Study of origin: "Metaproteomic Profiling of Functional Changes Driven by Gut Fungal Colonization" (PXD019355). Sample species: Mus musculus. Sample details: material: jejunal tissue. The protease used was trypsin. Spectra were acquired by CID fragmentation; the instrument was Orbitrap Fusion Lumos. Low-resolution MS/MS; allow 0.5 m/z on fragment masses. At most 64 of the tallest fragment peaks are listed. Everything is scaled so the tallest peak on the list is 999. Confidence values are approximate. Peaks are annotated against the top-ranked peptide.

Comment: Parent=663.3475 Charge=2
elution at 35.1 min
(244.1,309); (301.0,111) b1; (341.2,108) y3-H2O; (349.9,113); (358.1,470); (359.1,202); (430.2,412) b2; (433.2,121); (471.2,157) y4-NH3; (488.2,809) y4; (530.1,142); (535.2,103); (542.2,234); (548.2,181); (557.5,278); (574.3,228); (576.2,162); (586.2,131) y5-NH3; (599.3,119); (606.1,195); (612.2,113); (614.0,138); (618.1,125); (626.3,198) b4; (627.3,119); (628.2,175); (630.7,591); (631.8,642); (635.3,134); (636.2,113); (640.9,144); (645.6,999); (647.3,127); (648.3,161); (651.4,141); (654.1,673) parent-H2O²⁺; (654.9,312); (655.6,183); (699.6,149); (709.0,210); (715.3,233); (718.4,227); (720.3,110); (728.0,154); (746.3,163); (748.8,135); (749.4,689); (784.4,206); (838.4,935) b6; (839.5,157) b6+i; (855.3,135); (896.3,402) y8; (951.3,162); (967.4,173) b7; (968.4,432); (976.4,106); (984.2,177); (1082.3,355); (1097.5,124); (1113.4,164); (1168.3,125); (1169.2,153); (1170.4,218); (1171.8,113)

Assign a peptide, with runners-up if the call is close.
[TMT6plex]-AEPVPDESPR, probability 98%